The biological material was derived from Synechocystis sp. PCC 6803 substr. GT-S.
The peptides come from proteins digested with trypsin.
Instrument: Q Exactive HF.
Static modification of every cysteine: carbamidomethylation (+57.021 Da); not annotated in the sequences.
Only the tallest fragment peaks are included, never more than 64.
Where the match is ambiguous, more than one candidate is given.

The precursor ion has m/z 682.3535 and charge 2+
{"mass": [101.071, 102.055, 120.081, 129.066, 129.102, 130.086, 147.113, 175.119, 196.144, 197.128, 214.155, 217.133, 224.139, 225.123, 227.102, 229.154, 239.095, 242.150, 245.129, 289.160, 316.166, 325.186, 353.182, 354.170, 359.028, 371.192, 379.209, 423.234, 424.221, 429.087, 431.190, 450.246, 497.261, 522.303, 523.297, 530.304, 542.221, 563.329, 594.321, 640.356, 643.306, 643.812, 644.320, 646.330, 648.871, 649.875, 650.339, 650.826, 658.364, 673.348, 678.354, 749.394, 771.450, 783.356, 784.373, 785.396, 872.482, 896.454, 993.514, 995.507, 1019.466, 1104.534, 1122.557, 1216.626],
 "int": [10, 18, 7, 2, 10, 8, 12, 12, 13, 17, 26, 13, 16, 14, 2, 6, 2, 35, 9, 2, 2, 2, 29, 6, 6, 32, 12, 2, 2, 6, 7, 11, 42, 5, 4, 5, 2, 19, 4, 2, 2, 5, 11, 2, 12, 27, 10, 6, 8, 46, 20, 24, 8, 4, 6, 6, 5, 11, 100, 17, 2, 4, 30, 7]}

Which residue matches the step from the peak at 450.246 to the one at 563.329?
The step is 113.083; leucine or isoleucine (L/I) has residue mass 113.084 and matches it.

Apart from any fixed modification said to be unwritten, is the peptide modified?
None.

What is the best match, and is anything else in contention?
QLEPFADLAGFR
Estimated confidence: 99%

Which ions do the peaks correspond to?
101.071 is a1, 102.055 is imm. E, 120.081 is imm. F, 129.066 is AG internal, 175.119 is y1, 214.155 is a2, 217.133 is PF-CO internal, 224.139 is b2-H2O, 225.123 is b2-NH3, 227.102 is EP internal, 242.150 is b2, 245.129 is PF internal, 316.166 is PFA internal, 353.182 is b3-H2O, 354.170 is b3-NH3, 371.192 is b3, 379.209 is y3, 431.190 is PFAD internal, 450.246 is y4, 497.261 is y9++, 563.329 is y5, 673.348 is p-H2O++, 678.354 is y6, 749.394 is y7, 896.454 is y8, 993.514 is y9, 1122.557 is y10

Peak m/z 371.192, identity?
m/z 371.192 represents b3, namely the first 3 residues (QLE), charge 1+.